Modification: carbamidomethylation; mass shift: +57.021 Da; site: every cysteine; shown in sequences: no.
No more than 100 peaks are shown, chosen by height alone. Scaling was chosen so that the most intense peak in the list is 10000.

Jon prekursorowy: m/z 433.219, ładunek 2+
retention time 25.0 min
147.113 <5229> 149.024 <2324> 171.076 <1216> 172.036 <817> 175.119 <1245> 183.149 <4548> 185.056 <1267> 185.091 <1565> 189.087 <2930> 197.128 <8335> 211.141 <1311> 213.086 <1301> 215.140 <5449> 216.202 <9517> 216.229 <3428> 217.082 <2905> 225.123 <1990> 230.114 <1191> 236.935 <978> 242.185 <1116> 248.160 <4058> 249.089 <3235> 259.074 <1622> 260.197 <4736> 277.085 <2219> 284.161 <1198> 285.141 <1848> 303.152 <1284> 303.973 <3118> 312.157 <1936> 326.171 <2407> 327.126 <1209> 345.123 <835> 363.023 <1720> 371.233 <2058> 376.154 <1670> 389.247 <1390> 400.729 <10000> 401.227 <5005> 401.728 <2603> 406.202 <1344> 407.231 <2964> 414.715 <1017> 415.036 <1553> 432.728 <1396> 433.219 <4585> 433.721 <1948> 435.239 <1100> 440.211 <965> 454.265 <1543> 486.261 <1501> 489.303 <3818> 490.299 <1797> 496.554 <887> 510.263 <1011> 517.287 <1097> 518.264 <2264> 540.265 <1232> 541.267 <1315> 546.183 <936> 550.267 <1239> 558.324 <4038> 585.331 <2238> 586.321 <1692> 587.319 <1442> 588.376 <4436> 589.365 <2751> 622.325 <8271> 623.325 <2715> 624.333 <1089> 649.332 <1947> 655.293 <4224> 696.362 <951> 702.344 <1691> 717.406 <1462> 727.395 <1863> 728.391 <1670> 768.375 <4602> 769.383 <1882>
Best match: PLDYETK
Reliability: 95%
Could also be: none
Modifications: none; Formula: C39H60N8O14; Monoisotopic mass: 864.4229 Da; Matched intensity: 18%; Cleavages seen: 5 of 6; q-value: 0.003; Measured neutral mass: 864.423 Da; Order not shown by the fragments: Y4-E5
Ion assignments: 147.11 [y1], 183.15 [a2], 211.14 [b2], 248.16 [y2], 326.17 [b3], 433.22 [precursor++], 433.72 [precursor++ M+1], 540.27 [y4], 655.29 [y5], 768.38 [y6], 769.38 [y6 M+1]

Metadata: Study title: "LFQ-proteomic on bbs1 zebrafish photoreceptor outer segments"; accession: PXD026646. Sample origin: Danio rerio. Enzyme used for proteolysis: trypsin. Instrument: Q Exactive HF; fragmentation: HCD.